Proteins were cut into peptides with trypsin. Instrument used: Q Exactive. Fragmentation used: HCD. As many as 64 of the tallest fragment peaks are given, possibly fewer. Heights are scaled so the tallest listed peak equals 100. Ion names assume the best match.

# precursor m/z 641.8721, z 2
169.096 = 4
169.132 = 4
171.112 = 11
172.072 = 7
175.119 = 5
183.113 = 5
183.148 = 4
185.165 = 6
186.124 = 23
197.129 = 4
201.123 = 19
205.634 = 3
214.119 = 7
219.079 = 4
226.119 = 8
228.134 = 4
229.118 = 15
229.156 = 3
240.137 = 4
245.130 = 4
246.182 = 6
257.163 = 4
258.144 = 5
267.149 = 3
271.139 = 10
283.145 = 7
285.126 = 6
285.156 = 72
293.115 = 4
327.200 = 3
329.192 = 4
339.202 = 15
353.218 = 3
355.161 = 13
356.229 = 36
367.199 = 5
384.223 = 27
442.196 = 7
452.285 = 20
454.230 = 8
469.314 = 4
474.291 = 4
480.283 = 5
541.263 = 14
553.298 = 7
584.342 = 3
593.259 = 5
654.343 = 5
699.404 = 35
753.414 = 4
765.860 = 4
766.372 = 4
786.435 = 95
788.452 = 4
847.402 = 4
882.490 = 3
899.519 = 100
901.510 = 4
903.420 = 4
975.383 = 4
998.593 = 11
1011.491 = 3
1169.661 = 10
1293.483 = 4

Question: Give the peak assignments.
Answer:
ion	m/z
y2 +VK	246.182
y4 +EV	474.291
y6 +PQ	699.404
y7 +S	786.435
y8 +I	899.519
y9 +V	998.593
y11 +GN	1169.661
b2 +LG	171.112
b3 +N	285.156
b4 +V	384.223
b6 +IS	584.342
y2-17	229.156
y8-17	882.490
b4-17	367.199
b5-17	480.283
a3	257.163
a4	356.229
int(GN)	172.072
int(IS-18)	183.113
int(NV-28)	186.124
int(IS)	201.123
int(NV)	214.119
int(PQ)	226.119
int(EV)	229.118
int(GNV)	271.139
int(NVI)	327.200
int(PQE)	355.161
int(SPQE)	442.196
int(PQEV)	454.230
int(PQEVV)	553.298

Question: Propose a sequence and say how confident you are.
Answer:
#1 LGNVISPQEVVK 0.99

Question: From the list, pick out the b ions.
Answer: b2, b3, b4 and b6.

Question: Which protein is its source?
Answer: Isoleucine--tRNA ligase (ileS, O66651), residues 629 to 640.

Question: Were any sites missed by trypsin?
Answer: There are none.

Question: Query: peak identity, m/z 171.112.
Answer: m/z 171.112, ion b2, the first 2 residues (LG), charge 1+.